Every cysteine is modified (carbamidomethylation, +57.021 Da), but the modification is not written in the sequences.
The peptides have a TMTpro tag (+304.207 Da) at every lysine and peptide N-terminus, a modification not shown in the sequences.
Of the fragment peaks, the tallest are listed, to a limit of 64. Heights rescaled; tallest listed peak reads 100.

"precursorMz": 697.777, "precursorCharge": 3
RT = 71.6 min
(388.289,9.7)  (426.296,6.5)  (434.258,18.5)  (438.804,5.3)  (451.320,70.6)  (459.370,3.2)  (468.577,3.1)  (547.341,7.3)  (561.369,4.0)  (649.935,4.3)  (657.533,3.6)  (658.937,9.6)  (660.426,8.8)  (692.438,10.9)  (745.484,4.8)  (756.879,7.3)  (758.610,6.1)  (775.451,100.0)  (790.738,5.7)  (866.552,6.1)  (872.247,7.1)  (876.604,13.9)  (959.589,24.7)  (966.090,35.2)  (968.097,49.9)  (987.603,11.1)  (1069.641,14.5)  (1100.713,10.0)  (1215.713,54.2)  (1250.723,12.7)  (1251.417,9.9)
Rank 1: EIIDLVLDRIRK
Reliability: 0.99
Mods: only the fixed ones
Intensity explained: 56%
Bond coverage: 7 of 11
Marked peaks:
m/z 434.258: b1
m/z 438.804: y4(2+)
m/z 451.320: y1
m/z 547.341: b2
m/z 649.935: y8-H2O(2+)
m/z 658.937: y8(2+)
m/z 660.426: b3
m/z 775.451: b4
m/z 876.604: y4
m/z 987.603: b6
m/z 1215.713: b8

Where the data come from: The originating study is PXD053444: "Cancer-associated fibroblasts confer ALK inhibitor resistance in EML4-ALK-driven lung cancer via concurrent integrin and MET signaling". The sample is from Homo sapiens. Sample details: run type: fraction series; extract: whole proteome (no phospho-enrichment); tmt channels: vehicle (DMSO) or ALK inhibitor (AL1), monoculture or coculture with fibroblasts, 4 replicates each; fraction: 07. Protease: trypsin. The instrument used was Q Exactive.